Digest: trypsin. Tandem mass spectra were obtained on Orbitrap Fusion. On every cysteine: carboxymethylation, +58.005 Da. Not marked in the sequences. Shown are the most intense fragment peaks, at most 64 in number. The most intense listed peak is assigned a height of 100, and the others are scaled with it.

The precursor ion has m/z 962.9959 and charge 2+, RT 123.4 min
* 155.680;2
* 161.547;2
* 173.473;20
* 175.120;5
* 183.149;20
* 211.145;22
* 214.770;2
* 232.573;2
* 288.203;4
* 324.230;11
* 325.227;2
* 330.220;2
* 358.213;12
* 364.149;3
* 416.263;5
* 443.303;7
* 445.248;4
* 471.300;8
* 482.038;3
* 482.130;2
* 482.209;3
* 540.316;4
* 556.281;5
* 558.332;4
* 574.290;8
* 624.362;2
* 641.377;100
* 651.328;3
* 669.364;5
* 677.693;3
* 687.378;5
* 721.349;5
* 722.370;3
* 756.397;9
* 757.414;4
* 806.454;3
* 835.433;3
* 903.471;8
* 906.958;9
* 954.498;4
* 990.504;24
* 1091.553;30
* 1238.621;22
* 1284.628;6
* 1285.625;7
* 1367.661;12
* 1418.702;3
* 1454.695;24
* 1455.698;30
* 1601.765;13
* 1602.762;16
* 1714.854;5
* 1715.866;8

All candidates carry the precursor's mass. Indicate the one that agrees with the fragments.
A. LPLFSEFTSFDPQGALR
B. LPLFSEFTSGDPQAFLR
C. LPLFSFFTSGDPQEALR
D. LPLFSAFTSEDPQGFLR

A
Matching b and y ions: 19 for A, 15 for B, 10 for C and 10 for D.

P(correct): 99%
Ions assigned: 641.377 = y6; 1091.553 = y10; 1455.698 = y13 13C; 1454.695 = y13; 990.504 = y9; 1238.621 = y11; 211.145 = b2; 183.149 = a2; 1602.762 = y14 13C; 1601.765 = y14; 358.213 = int(PLF); 1367.661 = y12; 324.230 = b3; 756.397 = y7; 903.471 = y8; 1715.866 = y15 13C; 574.290 = int(PLFSE); 471.300 = b4; 443.303 = a4; 1285.625 = b11 13C; 1284.628 = b11; 1714.854 = y15; 416.263 = y4; 175.120 = y1; 669.364 = b6-18; 687.378 = b6; 288.203 = y2; 445.248 = int(PLFS); 540.316 = b5-18; 558.332 = b5; 364.149 = int(FSE)